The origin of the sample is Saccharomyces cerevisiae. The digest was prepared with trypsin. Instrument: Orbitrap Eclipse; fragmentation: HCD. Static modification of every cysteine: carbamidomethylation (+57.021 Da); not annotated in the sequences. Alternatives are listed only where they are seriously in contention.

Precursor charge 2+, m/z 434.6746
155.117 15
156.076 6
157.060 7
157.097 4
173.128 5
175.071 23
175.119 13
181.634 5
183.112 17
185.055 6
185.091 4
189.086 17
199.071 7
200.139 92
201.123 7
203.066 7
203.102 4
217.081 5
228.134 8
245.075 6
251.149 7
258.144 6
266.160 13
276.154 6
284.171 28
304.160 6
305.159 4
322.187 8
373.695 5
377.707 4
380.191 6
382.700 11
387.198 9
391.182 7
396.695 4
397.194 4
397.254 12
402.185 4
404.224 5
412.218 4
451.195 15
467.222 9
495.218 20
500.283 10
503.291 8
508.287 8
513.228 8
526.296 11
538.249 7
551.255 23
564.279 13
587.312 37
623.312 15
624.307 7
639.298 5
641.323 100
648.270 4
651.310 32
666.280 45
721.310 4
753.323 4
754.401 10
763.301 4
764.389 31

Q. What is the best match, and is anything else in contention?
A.
* DSDDNFR (95%)

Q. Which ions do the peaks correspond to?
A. 666.280 (y5) | 551.255 (y4) | 175.071 (a2) | 175.119 (y1) | 322.187 (y2) | 203.066 (b2) | 185.055 (b2-H2O) | 753.323 (y6) | 648.270 (y5-H2O) | 305.159 (y2-NH3)